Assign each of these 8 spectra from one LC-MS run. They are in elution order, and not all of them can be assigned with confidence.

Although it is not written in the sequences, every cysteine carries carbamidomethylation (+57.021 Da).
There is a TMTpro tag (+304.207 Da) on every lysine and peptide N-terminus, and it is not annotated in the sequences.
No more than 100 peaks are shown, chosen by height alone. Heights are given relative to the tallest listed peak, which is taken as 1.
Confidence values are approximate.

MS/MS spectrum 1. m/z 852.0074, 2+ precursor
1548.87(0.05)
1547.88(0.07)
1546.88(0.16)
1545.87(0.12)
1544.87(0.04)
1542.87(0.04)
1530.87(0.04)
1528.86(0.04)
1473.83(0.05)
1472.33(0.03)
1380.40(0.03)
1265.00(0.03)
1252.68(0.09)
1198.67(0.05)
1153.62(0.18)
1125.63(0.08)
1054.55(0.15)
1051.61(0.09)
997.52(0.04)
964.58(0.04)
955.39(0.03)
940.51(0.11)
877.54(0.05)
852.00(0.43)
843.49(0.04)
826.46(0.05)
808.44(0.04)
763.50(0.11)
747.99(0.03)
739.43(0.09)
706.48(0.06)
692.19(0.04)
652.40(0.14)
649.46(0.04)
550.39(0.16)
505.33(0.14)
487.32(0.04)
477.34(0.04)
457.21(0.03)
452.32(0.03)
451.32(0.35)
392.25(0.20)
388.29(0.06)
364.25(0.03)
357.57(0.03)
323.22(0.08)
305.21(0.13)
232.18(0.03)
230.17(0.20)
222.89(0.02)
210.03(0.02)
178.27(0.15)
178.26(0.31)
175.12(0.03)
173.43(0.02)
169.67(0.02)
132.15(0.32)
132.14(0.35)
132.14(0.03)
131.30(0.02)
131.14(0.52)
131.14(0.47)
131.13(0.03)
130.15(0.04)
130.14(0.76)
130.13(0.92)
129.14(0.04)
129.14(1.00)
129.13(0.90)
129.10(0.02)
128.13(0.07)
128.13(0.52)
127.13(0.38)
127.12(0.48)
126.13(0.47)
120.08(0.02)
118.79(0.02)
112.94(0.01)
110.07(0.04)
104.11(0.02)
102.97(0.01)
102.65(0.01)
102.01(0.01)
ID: SLFSSNGGVVK (confidence 99%)
Taxon: Mus musculus
Neutral mass: 1702.000 Da
Interpreted peaks:
imm F 120.08
reporter 126.13
reporter 127.12
reporter 127.13
reporter 128.13
reporter 128.13
reporter 129.13
reporter 129.14
reporter 129.14
reporter 130.13
reporter 130.14
reporter 130.15
reporter 131.13
reporter 131.14
reporter 131.14
reporter 132.14
reporter 132.14
reporter 132.15
cleaved tag 305.21
a1 364.25
b1 392.25
y1 451.32
y1 M+1 452.32
a2 477.34
b2-H2O 487.32
b2 505.33
y2 550.39
y3 649.46
b3 652.40
y4 706.48
b4 739.43
y5 763.50
b5-H2O 808.44
b5 826.46
precursor-NH3++ 843.49
precursor++ 852.00
y6 877.54
b6 940.51
y7 964.58
b7 997.52
y8 1051.61
b8 1054.55
a9 1125.63
b9 1153.62
y9 1198.67
b10 1252.68

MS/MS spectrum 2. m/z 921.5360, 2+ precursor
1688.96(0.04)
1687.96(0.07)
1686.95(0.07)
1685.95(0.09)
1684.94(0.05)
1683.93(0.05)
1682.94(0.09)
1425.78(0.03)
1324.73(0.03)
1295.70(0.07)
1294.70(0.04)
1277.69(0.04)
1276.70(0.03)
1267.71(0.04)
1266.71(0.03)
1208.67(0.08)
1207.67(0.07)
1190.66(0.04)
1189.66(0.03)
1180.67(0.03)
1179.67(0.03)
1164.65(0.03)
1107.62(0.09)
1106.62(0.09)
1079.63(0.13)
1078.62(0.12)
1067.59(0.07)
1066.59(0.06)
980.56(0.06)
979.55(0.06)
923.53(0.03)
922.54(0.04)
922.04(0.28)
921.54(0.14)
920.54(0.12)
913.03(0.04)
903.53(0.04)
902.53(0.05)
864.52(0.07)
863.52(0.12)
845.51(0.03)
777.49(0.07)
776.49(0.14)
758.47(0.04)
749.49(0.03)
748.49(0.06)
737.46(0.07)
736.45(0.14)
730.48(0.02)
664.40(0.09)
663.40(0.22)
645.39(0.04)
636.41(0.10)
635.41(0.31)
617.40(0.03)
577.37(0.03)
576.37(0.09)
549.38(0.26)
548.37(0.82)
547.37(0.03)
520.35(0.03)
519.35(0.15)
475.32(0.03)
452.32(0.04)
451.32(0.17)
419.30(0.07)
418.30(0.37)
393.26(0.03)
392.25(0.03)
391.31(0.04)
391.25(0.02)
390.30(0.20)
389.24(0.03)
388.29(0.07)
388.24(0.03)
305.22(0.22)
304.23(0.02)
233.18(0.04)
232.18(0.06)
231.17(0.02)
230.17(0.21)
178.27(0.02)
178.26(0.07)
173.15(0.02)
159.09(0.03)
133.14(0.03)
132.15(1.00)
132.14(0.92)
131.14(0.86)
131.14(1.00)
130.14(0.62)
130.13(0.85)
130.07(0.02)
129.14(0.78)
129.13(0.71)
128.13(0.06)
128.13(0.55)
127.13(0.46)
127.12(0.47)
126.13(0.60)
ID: LTGSLSGWTSPK (confidence 99%)
Taxon: Mus musculus
Neutral mass: 1841.057 Da
Interpreted peaks:
reporter 126.13
reporter 127.12
reporter 127.13
reporter 128.13
reporter 128.13
reporter 129.13
reporter 129.14
reporter 130.13
reporter 130.14
reporter 131.14
reporter 131.14
reporter 132.14
reporter 132.15
reporter 133.14
imm W 159.09
cleaved tag 305.22
a1 390.30
a1 M+1 391.31
b1 418.30
b1 M+1 419.30
y1 451.32
y1 M+1 452.32
b2 519.35
b2 M+1 520.35
y2 548.37
y2 M+1 549.38
b3 576.37
b3 M+1 577.37
y3-H2O 617.40
y3 635.41
y3 M+1 636.41
b4-H2O 645.39
b4 663.40
b4 M+1 664.40
y4 736.45
y4 M+1 737.46
a5 748.49
a5 M+1 749.49
b5-H2O 758.47
b5 776.49
b5 M+1 777.49
b6-H2O 845.51
b6 863.52
b6 M+1 864.52
b7-H2O 902.53
b7-H2O M+1 903.53
y6 979.55
y6 M+1 980.56
y7 1066.59
y7 M+1 1067.59
a8 1078.62
a8 M+1 1079.63
b8 1106.62
b8 M+1 1107.62
y8 1179.67
y8 M+1 1180.67
b9-H2O 1189.66
b9 1207.67
b9 M+1 1208.67
y9 1266.71
y9 M+1 1267.71
b10-H2O 1276.70
b10 1294.70

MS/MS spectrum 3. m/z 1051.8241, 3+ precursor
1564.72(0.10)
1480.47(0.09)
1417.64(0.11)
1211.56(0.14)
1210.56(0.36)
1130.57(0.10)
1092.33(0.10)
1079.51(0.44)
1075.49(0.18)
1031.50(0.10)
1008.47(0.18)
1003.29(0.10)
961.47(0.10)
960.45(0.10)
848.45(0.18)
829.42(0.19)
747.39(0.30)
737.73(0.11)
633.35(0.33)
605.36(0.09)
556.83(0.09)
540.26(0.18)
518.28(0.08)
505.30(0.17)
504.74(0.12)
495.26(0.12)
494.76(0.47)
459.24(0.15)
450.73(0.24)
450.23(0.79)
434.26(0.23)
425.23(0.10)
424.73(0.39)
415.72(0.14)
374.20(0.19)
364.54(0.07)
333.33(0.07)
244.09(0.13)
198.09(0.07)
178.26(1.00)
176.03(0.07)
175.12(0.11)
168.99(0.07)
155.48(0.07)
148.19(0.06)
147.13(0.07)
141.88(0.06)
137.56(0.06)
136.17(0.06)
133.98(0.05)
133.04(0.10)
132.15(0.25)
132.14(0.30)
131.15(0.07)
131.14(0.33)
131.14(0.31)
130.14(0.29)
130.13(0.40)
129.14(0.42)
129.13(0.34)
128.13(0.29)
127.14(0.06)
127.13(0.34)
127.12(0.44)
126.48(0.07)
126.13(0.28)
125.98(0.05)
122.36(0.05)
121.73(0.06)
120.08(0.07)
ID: EAQNTCAMLTTFNEVDM[+15.9949]SNIQEMR (confidence 60%); EAQNTCAMLTTFNEVDMSNIQEM[+15.9949]R (confidence 25%)
Taxon: Mus musculus
Neutral mass: 3152.450 Da
Interpreted peaks for the leading candidate:
imm F 120.08
reporter 126.13
reporter 127.12
reporter 127.13
reporter 127.14
reporter 128.13
reporter 129.13
reporter 129.14
reporter 130.13
reporter 130.14
reporter 131.14
reporter 131.14
reporter 131.15
reporter 132.14
reporter 132.15
imm C(cam) 133.04
y1 175.12
b1 434.26
b2 505.30
a3 605.36
b3 633.35
b4 747.39
b5 848.45
y8-CH4SO 960.45
b6 1008.47
y9-CH4SO 1075.49
b7 1079.51
b8 1210.56
b8 M+1 1211.56
y12-CH4SO 1417.64

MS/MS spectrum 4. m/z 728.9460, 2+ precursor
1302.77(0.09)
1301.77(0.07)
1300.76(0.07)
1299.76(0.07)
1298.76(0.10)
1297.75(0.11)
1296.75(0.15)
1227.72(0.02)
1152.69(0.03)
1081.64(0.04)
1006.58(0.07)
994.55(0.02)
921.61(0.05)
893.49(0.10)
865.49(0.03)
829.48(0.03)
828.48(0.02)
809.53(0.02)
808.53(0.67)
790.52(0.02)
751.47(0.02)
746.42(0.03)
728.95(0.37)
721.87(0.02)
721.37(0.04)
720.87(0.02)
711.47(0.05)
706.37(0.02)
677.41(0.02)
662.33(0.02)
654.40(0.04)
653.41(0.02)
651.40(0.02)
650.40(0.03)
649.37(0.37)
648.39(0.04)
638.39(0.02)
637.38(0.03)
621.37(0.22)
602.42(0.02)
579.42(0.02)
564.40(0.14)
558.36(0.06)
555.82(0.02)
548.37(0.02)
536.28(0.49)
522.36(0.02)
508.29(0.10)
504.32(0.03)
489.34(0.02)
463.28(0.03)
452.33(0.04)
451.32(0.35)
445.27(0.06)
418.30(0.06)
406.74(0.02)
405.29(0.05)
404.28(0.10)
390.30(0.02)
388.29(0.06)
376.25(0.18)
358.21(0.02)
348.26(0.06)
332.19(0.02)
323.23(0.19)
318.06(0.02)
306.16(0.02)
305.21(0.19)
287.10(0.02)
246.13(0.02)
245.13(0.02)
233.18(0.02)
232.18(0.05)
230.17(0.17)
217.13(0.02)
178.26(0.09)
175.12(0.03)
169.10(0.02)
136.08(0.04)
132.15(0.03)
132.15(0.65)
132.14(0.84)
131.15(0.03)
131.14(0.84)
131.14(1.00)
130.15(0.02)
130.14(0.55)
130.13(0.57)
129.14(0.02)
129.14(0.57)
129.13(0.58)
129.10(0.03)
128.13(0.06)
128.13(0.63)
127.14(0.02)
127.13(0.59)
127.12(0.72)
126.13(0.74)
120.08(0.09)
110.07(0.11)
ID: ACIPFLK (confidence 99%)
Neutral mass: 1455.877 Da
Interpreted peaks:
imm F 120.08
reporter 126.13
reporter 127.12
reporter 127.13
reporter 127.14
reporter 128.13
reporter 128.13
reporter 129.13
reporter 129.14
reporter 129.14
reporter 130.13
reporter 130.14
reporter 130.15
reporter 131.14
reporter 131.14
reporter 131.15
reporter 132.14
reporter 132.15
reporter 132.15
internal PF-CO 217.13
internal PF 245.13
cleaved tag 305.21
a1 348.26
internal IPF 358.21
b1 376.25
y1 451.32
y1 M+1 452.33
a2 508.29
b2 536.28
y2 564.40
a3 621.37
b3 649.37
y3 711.47
precursor++ 728.95
b4 746.42
y4-H2O 790.52
y4 808.53
y4 M+1 809.53
a5 865.49
b5 893.49
y5 921.61
b6 1006.58
y6 1081.64

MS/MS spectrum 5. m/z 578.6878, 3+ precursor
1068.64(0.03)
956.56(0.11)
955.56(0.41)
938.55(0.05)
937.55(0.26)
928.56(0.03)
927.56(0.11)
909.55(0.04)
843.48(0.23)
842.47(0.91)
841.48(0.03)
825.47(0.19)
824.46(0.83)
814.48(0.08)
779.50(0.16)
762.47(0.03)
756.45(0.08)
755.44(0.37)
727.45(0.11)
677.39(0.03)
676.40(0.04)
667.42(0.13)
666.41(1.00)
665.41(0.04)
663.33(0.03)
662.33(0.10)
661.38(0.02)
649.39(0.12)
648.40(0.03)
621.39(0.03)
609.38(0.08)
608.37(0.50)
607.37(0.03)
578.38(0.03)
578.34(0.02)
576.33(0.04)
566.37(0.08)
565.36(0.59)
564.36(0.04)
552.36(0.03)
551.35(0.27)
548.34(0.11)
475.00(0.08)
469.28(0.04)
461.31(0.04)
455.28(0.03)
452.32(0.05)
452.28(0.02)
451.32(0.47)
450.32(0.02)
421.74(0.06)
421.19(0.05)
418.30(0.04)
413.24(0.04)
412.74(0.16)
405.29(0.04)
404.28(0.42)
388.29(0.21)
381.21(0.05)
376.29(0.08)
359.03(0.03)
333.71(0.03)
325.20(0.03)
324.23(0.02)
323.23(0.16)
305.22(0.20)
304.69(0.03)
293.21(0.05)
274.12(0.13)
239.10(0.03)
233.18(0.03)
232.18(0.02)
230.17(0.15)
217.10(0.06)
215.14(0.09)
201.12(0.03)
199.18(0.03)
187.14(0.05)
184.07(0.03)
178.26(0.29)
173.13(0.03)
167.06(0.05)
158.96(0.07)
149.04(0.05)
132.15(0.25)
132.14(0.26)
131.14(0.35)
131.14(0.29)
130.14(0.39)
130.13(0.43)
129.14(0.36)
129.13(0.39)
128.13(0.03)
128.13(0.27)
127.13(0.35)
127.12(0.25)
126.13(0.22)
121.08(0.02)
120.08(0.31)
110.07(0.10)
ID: VFGFSLITNK (confidence 99%)
Taxon: Mus musculus
Neutral mass: 1733.042 Da
Interpreted peaks:
imm F 120.08
imm F M+1 121.08
reporter 126.13
reporter 127.12
reporter 127.13
reporter 128.13
reporter 128.13
reporter 129.13
reporter 129.14
reporter 130.13
reporter 130.14
reporter 131.14
reporter 131.14
reporter 132.14
reporter 132.15
internal SL-CO 173.13
internal IT-CO 187.14
internal SL 201.12
internal IT 215.14
cleaved tag 305.22
y3-NH3++ 325.20
y3++ 333.71
a1 376.29
b1 404.28
b1 M+1 405.29
y1 451.32
y1 M+1 452.32
y2-NH3 548.34
b2 551.35
b2 M+1 552.36
y2 565.36
y2 M+1 566.37
b3 608.37
b3 M+1 609.38
y3-H2O 648.40
y3-NH3 649.39
y3 666.41
y3 M+1 667.42
a4 727.45
b4 755.44
b4 M+1 756.45
y4-NH3 762.47
y4 779.50
a5 814.48
b5-H2O 824.46
b5-H2O M+1 825.47
b5 842.47
b5 M+1 843.48
a6 927.56
a6 M+1 928.56
b6-H2O 937.55
b6-H2O M+1 938.55
b6 955.56
b6 M+1 956.56
b7 1068.64

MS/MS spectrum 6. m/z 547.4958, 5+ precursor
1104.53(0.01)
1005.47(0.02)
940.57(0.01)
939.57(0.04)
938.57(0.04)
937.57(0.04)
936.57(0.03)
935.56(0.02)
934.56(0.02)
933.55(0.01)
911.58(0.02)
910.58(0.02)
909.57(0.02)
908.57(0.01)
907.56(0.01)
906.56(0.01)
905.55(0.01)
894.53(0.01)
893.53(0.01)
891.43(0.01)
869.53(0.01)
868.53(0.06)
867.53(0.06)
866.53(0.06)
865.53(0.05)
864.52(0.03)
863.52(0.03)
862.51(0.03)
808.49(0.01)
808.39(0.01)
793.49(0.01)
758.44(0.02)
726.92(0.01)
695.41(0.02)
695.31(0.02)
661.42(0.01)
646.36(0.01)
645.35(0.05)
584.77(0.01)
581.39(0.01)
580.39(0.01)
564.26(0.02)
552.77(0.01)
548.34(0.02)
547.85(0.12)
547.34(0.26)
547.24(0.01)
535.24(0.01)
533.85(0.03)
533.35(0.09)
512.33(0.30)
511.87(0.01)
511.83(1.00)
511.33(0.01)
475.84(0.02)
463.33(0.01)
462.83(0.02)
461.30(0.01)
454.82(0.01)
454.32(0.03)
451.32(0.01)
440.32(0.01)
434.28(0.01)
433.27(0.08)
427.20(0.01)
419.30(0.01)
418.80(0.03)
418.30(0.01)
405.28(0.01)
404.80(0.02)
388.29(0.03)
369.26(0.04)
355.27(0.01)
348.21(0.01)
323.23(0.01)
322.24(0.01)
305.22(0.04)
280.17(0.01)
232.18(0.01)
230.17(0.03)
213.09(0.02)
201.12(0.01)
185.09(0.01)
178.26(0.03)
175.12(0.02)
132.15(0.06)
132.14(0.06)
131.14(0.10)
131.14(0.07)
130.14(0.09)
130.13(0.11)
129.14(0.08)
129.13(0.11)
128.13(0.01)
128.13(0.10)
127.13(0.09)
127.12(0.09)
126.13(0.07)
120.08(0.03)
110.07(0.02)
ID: QPDLFKDIVNM[+15.9949]LMHHDR (confidence 90%)
Neutral mass: 2732.443 Da
Interpreted peaks:
imm H 110.07
imm F 120.08
reporter 126.13
reporter 127.12
reporter 127.13
reporter 128.13
reporter 128.13
reporter 129.13
reporter 129.14
reporter 130.13
reporter 130.14
reporter 131.14
reporter 131.14
reporter 132.14
reporter 132.15
y1 175.12
cleaved tag 305.22
a1 405.28
y3 427.20
b1 433.27
b1 M+1 434.28
y8++ 535.24
y9-CH4SO++ 552.77
y4 564.26
y9++ 584.77
b3 645.35
b3 M+1 646.36
y5 695.31
b7++ 726.92
b4 758.44
y6 808.39
y7-CH4SO 891.43
y8-CH4SO 1005.47
y9-CH4SO 1104.53

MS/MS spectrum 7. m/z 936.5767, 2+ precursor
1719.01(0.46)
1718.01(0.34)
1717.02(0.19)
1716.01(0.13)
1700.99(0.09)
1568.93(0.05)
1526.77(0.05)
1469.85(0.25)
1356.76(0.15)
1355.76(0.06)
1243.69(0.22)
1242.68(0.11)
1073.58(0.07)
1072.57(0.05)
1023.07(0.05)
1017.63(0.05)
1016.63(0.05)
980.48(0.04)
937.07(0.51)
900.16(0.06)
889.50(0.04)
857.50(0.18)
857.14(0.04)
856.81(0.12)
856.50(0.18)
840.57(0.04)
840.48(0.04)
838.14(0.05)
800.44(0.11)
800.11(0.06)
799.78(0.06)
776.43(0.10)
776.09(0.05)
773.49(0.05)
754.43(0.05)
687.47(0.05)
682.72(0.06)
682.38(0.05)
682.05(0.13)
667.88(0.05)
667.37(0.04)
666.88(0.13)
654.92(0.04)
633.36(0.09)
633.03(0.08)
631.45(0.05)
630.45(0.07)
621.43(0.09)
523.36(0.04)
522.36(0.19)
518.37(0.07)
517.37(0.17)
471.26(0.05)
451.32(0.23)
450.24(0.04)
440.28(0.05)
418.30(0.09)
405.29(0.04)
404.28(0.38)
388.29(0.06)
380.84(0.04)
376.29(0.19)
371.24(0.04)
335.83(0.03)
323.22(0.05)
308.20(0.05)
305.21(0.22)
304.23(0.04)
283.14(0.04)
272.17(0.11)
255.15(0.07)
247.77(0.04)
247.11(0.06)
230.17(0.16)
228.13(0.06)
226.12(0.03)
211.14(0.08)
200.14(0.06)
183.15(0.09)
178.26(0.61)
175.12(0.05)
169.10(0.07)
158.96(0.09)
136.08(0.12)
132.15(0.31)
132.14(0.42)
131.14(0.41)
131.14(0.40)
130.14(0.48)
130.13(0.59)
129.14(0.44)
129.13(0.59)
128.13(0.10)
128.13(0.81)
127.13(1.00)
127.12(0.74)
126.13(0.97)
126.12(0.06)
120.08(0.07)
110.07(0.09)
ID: VLLGLSEPIFQVPR (confidence 90%)
Taxon: Mus musculus
Neutral mass: 1871.139 Da
Interpreted peaks:
imm F 120.08
reporter 126.12
reporter 126.13
reporter 127.12
reporter 127.13
reporter 128.13
reporter 128.13
reporter 129.13
reporter 129.14
reporter 130.13
reporter 130.14
reporter 131.14
reporter 131.14
reporter 132.14
reporter 132.15
y1 175.12
y2-NH3 255.15
y2 272.17
cleaved tag 305.21
y3 371.24
a1 376.29
b1 404.28
b1 M+1 405.29
b2 517.37
b2 M+1 518.37
b3 630.45
b3 M+1 631.45
b4 687.47
y7 856.50
y7 M+1 857.50
b7 1016.63
b7 M+1 1017.63
y9 1072.57
y11 1242.68
y12 1355.76

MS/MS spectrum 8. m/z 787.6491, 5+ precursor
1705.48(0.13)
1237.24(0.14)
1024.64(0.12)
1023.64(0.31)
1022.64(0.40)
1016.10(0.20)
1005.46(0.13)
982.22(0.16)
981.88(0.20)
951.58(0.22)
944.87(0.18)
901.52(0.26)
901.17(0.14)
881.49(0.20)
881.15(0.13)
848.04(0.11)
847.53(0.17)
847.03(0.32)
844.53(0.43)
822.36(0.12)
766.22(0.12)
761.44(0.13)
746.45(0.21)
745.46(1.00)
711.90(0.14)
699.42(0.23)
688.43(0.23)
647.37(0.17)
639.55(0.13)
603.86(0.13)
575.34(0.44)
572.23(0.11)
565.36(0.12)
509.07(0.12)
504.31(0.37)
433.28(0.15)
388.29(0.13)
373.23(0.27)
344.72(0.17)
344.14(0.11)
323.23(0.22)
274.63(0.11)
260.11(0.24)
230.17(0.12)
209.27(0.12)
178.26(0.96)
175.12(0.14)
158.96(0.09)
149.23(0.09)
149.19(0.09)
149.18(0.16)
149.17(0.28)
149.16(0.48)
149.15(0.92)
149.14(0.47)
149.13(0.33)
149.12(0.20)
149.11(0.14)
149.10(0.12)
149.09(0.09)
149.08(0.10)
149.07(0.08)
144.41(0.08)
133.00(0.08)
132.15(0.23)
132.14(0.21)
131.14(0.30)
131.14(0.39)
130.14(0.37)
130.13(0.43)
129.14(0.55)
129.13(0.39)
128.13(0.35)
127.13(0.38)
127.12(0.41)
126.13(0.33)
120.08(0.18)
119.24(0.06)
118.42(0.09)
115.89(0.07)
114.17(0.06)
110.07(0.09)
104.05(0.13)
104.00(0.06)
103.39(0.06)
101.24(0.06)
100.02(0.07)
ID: QAALGVMQMVEDTLIEHAHTKPLLPSQLVR (confidence 90%)
Taxon: Mus musculus
Neutral mass: 3933.209 Da
Interpreted peaks:
imm M 104.05
imm H 110.07
reporter 126.13
reporter 127.12
reporter 127.13
reporter 128.13
reporter 129.13
reporter 129.14
reporter 130.13
reporter 130.14
reporter 131.14
reporter 131.14
reporter 132.14
reporter 132.15
y1 175.12
internal VED 344.14
b1 433.28
b2 504.31
b3 575.34
b4 688.43
y6 699.42
b5 745.46
b5 M+1 746.45
b6 844.53
y12++ 847.03
y12++ M+1 847.53
y9 1022.64
y9 M+1 1023.64
y9 M+2 1024.64

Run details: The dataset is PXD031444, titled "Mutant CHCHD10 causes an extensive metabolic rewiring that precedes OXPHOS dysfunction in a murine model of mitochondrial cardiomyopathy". Taxonomy: Mus musculus. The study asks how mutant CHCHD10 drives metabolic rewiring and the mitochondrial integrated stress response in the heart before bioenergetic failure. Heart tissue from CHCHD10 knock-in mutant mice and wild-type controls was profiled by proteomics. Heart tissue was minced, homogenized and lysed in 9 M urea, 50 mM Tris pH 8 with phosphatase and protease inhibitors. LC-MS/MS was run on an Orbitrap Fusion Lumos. The peptides come from proteins digested with trypsin. Fragmentation by HCD; spectra measured on Orbitrap Fusion Lumos.